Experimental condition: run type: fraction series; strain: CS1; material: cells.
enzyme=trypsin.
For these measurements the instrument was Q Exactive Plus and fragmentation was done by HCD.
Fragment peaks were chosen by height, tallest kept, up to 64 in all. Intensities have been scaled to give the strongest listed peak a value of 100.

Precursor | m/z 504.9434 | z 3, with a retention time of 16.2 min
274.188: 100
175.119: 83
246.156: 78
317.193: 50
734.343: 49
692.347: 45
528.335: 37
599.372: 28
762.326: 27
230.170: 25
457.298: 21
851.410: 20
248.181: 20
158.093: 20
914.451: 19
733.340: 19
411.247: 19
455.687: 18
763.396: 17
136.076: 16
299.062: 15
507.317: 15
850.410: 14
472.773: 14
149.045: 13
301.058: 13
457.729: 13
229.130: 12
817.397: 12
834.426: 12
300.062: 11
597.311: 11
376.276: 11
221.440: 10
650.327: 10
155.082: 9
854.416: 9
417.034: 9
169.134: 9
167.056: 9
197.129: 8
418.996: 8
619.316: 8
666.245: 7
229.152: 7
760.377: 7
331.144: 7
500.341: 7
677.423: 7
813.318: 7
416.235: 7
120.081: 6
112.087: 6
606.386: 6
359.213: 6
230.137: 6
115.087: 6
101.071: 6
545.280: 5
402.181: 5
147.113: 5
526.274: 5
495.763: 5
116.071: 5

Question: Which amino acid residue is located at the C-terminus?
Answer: Arginine (R)

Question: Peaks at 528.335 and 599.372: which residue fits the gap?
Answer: gap=71.037; residue=alanine (A); residue mass=71.037

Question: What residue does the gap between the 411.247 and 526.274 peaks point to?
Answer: Taking the difference yields 115.027, in agreement with aspartate (D), residue mass 115.027.

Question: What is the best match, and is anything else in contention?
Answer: (tmt)-VQAAPGYADHVR
Confidence: 0.99

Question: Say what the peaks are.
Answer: 101.07 is Q immonium, 112.09 is R-NH3 immonium, 136.08 is Y immonium, 158.09 is y1-NH3, 175.12 is y1, 230.17 is cleaved tag, 274.19 is y2, 411.25 is y3, 457.30 is b2, 457.73 is y8++, 500.34 is a3, 526.27 is y4, 528.34 is b3, 597.31 is y5, 599.37 is b4, 760.38 is y6, 817.40 is y7, 914.45 is y8
Likely also present: (tmt)-EAFDAAR [z=2] - 246.16 is y2, 317.19 is y3, 650.33 is y6, 692.35 is b4, 834.43 is b6